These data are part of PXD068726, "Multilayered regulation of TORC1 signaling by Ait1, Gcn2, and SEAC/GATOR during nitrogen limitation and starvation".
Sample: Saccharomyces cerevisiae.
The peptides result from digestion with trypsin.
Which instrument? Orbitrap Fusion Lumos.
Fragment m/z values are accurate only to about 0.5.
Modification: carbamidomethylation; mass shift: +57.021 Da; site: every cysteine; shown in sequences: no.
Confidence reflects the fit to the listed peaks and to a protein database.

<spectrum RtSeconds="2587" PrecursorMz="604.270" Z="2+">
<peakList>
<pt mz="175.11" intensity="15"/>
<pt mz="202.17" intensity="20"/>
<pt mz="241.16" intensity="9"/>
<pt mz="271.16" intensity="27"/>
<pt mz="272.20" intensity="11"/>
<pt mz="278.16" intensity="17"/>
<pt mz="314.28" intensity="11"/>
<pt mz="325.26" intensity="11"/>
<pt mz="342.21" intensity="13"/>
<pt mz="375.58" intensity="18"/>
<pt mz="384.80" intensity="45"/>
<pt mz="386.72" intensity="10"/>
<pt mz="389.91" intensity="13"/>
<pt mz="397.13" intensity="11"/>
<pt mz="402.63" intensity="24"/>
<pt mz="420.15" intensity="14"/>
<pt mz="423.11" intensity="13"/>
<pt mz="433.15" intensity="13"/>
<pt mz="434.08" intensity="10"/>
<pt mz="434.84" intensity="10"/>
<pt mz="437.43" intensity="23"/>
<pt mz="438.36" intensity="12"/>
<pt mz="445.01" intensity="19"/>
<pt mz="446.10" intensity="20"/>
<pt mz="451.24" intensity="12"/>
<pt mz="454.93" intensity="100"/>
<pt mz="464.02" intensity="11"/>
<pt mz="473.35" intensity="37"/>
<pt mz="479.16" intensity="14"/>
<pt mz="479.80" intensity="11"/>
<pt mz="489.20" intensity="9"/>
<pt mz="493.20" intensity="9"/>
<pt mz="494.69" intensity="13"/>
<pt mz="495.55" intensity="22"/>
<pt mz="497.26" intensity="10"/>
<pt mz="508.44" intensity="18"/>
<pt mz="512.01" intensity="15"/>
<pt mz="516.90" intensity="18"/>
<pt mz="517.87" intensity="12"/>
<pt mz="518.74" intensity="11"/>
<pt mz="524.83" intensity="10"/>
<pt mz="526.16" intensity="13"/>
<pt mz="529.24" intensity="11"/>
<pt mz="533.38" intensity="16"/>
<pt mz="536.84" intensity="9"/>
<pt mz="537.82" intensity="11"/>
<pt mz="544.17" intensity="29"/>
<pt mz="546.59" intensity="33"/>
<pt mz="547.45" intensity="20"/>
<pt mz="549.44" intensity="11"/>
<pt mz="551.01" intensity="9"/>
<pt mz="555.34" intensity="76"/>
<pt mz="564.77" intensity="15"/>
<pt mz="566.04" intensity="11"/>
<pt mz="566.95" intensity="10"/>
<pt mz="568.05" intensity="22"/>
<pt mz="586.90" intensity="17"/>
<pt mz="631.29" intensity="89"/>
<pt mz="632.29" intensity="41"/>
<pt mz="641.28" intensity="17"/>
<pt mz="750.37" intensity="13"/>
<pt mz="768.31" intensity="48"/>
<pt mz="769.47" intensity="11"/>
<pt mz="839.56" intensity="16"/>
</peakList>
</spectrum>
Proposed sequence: SNS[Phospho]AHSALNAR
Est. probability: 65%
Other candidates: S[Phospho]NSAHSALNAR, probability 35%
Protein: Eisosome protein SEG1 (SEG1, Q04279) | Residues: 215-225 | Species: Saccharomyces cerevisiae | Neutral mass: 1206.525 Da
Marked peaks, assuming the first: 175.11 y1; 202.17 b2; 271.16 b3-H3PO4; 342.21 b4-H3PO4 or y3-H2O; 384.80 y7++; 423.11 b4-NH3; 454.93 y9-H3PO4++; 473.35 y4; 479.16 b5-H3PO4; 544.17 y5; 555.34 parent-H3PO4++; 631.29 y6; 632.29 y6 iso1; 750.37 b8-H3PO4 or y7-H2O; 768.31 y7; 769.47 y7 iso1; 839.56 y8